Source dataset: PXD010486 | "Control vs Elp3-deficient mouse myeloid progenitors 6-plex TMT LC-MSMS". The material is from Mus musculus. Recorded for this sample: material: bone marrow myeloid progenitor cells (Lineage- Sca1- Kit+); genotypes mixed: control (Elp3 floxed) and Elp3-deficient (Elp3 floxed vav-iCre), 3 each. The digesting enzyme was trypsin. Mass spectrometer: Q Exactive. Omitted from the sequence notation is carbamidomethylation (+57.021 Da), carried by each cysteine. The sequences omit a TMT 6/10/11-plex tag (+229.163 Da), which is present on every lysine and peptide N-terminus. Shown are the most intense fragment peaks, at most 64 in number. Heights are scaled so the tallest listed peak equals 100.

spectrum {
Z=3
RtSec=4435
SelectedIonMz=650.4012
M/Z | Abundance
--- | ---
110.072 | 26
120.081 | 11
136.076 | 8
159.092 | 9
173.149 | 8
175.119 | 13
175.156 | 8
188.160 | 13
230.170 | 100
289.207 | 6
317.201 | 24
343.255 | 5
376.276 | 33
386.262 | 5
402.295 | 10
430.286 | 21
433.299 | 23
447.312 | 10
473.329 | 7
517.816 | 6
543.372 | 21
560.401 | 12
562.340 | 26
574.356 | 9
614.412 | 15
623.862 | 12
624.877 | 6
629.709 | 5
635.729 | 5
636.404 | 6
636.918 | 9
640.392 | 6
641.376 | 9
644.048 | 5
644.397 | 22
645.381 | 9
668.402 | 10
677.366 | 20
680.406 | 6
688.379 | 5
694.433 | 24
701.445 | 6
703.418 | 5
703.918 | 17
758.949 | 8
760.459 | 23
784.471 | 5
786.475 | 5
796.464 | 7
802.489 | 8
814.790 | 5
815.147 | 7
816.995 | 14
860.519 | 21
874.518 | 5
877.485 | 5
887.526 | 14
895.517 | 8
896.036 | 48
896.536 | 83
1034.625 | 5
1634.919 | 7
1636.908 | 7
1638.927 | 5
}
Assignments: {"230.170": "whole tag", "289.207": "a1", "317.201": "b1", "376.276": "y1", "402.295": "a2", "430.286": "b2", "433.299": "y2", "517.816": "y5^2", "543.372": "b3", "562.340": "y3", "574.356": "y6^2", "614.412": "b4", "624.877": "y7^2", "636.918": "b8^2", "644.397": "prec-18^3", "668.402": "y8^2", "677.366": "y4", "694.433": "b9^2", "701.445": "b5", "703.918": "y9^2", "758.949": "b10^2", "760.459": "y10^2", "784.471": "b6-18", "802.489": "b6", "816.995": "y11^2", "1034.625": "y5"}
Proposed peptides: {"SILASTLKDEGK": "99%"}
Formula: C78[13C]12H156N17[15N]3O26
Theoretical neutral mass: 1948.1813 Da
Backbone bonds with an ion: 11 of 11
Protein: WD repeat-containing protein 1 (Wdr1, O88342)
Specificity: one end was not made by the enzyme
Order not fixed by the main ion series: none